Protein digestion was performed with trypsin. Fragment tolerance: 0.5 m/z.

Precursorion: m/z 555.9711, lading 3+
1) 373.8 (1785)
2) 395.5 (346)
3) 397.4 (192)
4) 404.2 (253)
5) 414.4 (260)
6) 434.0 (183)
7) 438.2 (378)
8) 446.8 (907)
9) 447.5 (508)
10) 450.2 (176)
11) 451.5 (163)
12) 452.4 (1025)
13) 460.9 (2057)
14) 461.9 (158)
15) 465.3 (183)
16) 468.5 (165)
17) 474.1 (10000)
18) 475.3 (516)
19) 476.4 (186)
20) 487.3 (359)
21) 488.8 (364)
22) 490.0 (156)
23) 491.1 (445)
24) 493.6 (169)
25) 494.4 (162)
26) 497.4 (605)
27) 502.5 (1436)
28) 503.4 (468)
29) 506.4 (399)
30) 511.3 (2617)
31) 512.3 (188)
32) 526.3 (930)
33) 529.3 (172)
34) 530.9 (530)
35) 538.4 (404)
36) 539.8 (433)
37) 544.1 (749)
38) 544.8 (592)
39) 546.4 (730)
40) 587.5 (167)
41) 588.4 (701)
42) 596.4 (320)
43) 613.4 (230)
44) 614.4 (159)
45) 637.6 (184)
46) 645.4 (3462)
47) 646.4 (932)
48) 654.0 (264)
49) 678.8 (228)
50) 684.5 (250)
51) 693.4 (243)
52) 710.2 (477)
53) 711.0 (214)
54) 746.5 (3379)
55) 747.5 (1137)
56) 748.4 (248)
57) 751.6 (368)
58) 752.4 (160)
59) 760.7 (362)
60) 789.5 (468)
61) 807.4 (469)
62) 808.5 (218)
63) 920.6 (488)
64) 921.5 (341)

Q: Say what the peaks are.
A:
mz,ion
588.4,y5
645.4,y6
746.5,y7
373.8,y7^2
487.3,y9^2
693.4,b6
807.4,b7
404.2,b7^2
920.6,b8
460.9,b8^2
511.3,b9^2
539.8,b10^2
596.4,b11^2
502.5,b9-H2O^2
646.4,y6 13C
747.5,y7 13C
808.5,b7 13C
921.5,b8 13C

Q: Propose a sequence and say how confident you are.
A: MPHVVENLTGINITK, very strong, 99%

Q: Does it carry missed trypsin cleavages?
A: Zero.

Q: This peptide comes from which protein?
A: Band 7 domain-containing protein (A0A8W8L6N7), residues 414 to 428 (not unique: other genes encoding it, 1).

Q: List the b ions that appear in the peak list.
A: b6, b7, b8, b9, b10 and b11.